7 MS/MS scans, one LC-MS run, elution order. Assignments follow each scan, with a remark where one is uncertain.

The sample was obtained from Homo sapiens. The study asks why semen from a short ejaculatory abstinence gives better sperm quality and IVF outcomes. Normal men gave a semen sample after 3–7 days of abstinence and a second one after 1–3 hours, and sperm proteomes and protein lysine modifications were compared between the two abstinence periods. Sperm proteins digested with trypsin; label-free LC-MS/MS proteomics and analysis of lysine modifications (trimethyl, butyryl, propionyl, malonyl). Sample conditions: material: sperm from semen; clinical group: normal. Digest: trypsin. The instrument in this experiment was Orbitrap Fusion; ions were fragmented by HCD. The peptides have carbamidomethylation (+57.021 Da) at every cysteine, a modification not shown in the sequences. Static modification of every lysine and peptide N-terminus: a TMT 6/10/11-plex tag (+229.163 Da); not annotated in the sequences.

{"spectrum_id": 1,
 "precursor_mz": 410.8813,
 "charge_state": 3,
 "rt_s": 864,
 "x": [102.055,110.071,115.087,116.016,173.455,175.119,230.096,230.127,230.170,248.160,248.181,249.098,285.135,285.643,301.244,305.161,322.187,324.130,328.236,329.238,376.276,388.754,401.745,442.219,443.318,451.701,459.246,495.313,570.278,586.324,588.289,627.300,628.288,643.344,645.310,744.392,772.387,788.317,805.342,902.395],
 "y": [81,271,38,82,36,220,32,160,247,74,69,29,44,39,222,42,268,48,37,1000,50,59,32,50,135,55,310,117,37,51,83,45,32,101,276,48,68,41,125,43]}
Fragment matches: {"y1": 175.119, "y2": 322.187, "y3": 459.246, "y3 2+": 230.127, "y4": 588.289, "y5": 645.310, "y6": 805.342, "y7": 902.395, "y7 2+": 451.701, "b1": 329.238, "b3": 586.324, "b4": 643.344, "b5": 772.387, "y2-NH3": 305.161, "y3-NH3": 442.219, "y4-H2O": 570.278, "y4-H2O 2+": 285.643, "y5-H2O": 627.300, "y5-NH3": 628.288, "y6-NH3": 788.317, "a1": 301.244, "a5": 744.392, "internal HF": 285.135, "internal GEH": 324.130, "imm E": 102.055, "imm H": 110.071, "whole tag": 230.170}
Candidate peptides:
1. VPCGEHFR 99%
Elemental formula: C51[13C]4H84N15[15N]O14S | Calculated mass: 1229.6178 Da | Mass error: +3.5 ppm | Taxon: Homo sapiens

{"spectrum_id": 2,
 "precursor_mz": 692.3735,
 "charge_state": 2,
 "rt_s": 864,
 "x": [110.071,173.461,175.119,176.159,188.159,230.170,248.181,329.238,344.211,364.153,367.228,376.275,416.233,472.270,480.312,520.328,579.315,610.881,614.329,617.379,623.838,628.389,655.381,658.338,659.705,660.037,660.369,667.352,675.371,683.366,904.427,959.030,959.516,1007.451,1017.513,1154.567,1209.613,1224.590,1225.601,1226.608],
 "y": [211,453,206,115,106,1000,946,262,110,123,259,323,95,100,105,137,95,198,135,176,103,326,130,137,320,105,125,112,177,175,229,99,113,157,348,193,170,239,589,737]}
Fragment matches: {"y1": 175.119, "y7": 904.427, "y8": 1017.513, "b1": 367.228, "b2": 480.312, "b8": 1209.613, "precursor-H2O 2+": 683.366, "imm H": 110.071, "whole tag": 230.170}
Candidate peptides:
1. HLAQCLQER 70%
2. another sequence or form 30%

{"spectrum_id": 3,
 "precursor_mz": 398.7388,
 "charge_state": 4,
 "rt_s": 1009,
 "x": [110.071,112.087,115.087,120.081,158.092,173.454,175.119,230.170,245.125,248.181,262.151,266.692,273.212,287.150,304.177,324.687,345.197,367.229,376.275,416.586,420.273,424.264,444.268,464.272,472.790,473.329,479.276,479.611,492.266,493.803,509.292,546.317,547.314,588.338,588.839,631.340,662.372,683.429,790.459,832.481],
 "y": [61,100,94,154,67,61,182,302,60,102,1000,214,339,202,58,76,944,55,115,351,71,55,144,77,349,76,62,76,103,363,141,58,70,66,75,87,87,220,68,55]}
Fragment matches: {"y1": 175.119, "y2": 262.151, "y5 2+": 424.264, "y6 2+": 472.790, "y8 3+": 416.586, "b1": 345.197, "b2": 492.266, "b3 2+": 324.687, "b7 3+": 444.268, "y1-NH3": 158.092, "y2-NH3": 245.125, "b3-NH3": 631.340, "a2": 464.272, "internal FR": 304.177, "internal PLKD": 683.429, "imm R-NH3": 112.087, "imm F": 120.081, "whole tag": 230.170}
Candidate peptides:
1. DFRPLKDSR 99%
Elemental formula: C65[13C]8H120N18[15N]2O19 | Calculated mass: 1590.9248 Da | Mass error: +0.8 ppm | Taxon: Homo sapiens

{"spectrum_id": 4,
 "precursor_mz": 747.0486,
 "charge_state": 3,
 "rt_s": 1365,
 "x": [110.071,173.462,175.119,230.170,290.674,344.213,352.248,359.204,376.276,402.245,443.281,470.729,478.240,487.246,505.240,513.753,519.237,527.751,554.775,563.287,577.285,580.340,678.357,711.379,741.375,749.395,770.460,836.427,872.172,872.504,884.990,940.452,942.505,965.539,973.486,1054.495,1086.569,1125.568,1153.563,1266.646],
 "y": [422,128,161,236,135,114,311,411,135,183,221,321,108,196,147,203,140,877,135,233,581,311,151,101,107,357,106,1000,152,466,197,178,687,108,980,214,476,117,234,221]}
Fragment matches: {"y1": 175.119, "y4": 402.245, "y6": 678.357, "y7": 749.395, "y8": 836.427, "y9": 973.486, "y9 2+": 487.246, "y10": 1086.569, "b1": 344.213, "b2": 443.281, "b3": 580.340, "b3 2+": 290.674, "b4": 711.379, "b6": 940.452, "b6 2+": 470.729, "b7": 1054.495, "b7 2+": 527.751, "b8": 1153.563, "b8 2+": 577.285, "b9": 1266.646, "y9-H2O 2+": 478.240, "b7-NH3 2+": 519.237, "a8": 1125.568, "precursor-NH3 3+": 741.375, "imm H": 110.071, "whole tag": 230.170}
Candidate peptides:
1. NVHMNDNVLHSAFEVGAR 99%
Elemental formula: C93[13C]4H152N29[15N]O29S | Calculated mass: 2238.1167 Da | Mass error: +3.3 ppm | Taxon: Homo sapiens

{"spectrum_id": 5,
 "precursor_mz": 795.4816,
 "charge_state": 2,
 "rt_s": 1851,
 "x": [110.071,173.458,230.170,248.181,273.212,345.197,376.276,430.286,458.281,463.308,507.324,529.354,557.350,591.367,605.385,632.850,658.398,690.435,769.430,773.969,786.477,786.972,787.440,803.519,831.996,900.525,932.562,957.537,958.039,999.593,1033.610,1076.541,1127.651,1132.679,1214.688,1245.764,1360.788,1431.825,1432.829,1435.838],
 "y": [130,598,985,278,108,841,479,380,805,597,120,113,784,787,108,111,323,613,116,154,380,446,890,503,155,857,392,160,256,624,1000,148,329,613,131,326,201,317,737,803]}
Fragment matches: {"y1": 376.276, "y2": 463.308, "y3": 591.367, "y4": 690.435, "y5": 803.519, "y6": 932.562, "y7": 1033.610, "y8": 1132.679, "y9": 1245.764, "b1": 345.197, "b2": 458.281, "b3": 557.350, "b4": 658.398, "b5": 787.440, "b6": 900.525, "b7": 999.593, "b8": 1127.651, "b9": 1214.688, "b5-H2O": 769.430, "a2": 430.286, "a3": 529.354, "precursor-H2O 2+": 786.477, "precursor-NH3 2+": 786.972, "whole tag": 230.170}
Candidate peptides:
1. DIVTELVQSK 99%
Elemental formula: C65[13C]8H126N14[15N]2O22 | Calculated mass: 1588.9442 Da | Mass error: +2.8 ppm | Taxon: Homo sapiens

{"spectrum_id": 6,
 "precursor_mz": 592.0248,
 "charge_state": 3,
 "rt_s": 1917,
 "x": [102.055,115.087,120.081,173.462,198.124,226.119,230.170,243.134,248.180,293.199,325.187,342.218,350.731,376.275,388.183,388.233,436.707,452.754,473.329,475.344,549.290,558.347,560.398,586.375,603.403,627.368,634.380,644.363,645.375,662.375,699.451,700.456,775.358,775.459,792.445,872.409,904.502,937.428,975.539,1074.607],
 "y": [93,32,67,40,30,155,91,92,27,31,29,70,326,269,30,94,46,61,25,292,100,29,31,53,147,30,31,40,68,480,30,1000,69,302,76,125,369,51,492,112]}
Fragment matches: {"y1": 376.275, "y2": 475.344, "y3": 603.403, "y4": 700.456, "y4 2+": 350.731, "b3": 549.290, "b4": 662.375, "b5": 775.459, "b6": 904.502, "b7": 975.539, "b8": 1074.607, "y3-NH3": 586.375, "y4-NH3 2+": 342.218, "b4-H2O": 644.363, "a4": 634.380, "internal PQ-CO": 198.124, "internal PQ": 226.119, "internal LE": 243.134, "internal VPQ": 325.187, "imm E": 102.055, "whole tag": 230.170}
Candidate peptides:
1. MTSILEAVPQVK 99%
Elemental formula: C74[13C]8H142N16[15N]2O22S | Calculated mass: 1773.0476 Da | Mass error: +2.8 ppm | Taxon: Homo sapiens
Probably co-isolated: VTQSFLPPGWEMR/3 at m/z 592.98, with b3 558.347, b4 645.375, y6 775.358, b5 792.445, y7 872.409

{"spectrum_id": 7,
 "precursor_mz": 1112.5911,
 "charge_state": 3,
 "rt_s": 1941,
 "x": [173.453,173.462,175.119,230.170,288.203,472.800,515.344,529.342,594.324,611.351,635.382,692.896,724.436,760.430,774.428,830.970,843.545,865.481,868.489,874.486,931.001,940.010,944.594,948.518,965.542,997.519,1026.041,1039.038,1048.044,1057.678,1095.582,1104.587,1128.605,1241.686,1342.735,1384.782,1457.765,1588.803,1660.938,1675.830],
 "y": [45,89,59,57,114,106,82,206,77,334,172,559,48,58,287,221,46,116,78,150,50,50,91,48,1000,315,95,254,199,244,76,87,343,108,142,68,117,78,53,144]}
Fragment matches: {"y1": 175.119, "y2": 288.203, "y5": 611.351, "y6": 724.436, "y8": 868.489, "y9": 965.542, "y10": 1128.605, "y11": 1241.686, "y12": 1342.735, "y13": 1457.765, "y14": 1588.803, "y15": 1675.830, "b3": 843.545, "b4": 944.594, "b4 2+": 472.800, "b5": 1057.678, "b5 2+": 529.342, "b7 2+": 635.382, "b8": 1384.782, "b8 2+": 692.896, "b9 2+": 774.428, "b10": 1660.938, "b10 2+": 830.970, "b11 2+": 874.486, "b12 2+": 940.010, "b13 2+": 997.519, "b14 2+": 1048.044, "b15 2+": 1104.587, "y5-NH3": 594.324, "y9-NH3": 948.518, "b11-H2O 2+": 865.481, "b12-H2O 2+": 931.001, "b14-H2O 2+": 1039.038, "b15-H2O 2+": 1095.582, "whole tag": 230.170}
Candidate peptides:
1. QKQTLPDDYLSMDTLYPGSLPPELR 99%
Elemental formula: C144[13C]8H241N33[15N]2O46S | Calculated mass: 3334.7525 Da | Mass error: -0.3 ppm | Taxon: Homo sapiens